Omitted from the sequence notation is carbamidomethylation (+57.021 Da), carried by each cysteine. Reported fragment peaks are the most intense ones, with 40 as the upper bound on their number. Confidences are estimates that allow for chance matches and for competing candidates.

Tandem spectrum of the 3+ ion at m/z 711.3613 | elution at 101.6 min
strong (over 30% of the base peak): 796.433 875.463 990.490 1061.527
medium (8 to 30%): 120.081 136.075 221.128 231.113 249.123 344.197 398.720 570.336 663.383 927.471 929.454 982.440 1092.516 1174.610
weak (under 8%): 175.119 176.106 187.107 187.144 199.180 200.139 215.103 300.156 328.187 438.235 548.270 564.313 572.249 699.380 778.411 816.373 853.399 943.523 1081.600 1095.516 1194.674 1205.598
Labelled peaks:
175.119 → y1
570.336 → y5
699.380 → y6
796.433 → y7
398.720 → y7++
927.471 → y8
572.249 → b5
816.373 → b7
929.454 → b8
1092.516 → b9
1205.598 → b10
120.081 → F immonium
136.075 → Y immonium
Ranking: {"AYHAEPFIYLMPEGQLPR": 0.99}
Chemical formula: C100H146N24O26S; Theoretical neutral mass: 2131.0561 Da; From protein: N-acetyl-gamma-glutamyl-phosphate reductase (argC, P9WPZ9); Residues the ladder does not order: A1-E5, P6-F7, G14-P17

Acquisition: The sample material stems from Mycobacterium tuberculosis H37Rv. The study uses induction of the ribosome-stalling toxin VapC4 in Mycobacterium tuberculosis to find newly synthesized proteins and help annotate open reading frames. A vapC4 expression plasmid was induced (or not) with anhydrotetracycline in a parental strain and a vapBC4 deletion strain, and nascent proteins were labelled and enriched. Enzyme used for proteolysis: trypsin. Which instrument? Orbitrap Eclipse.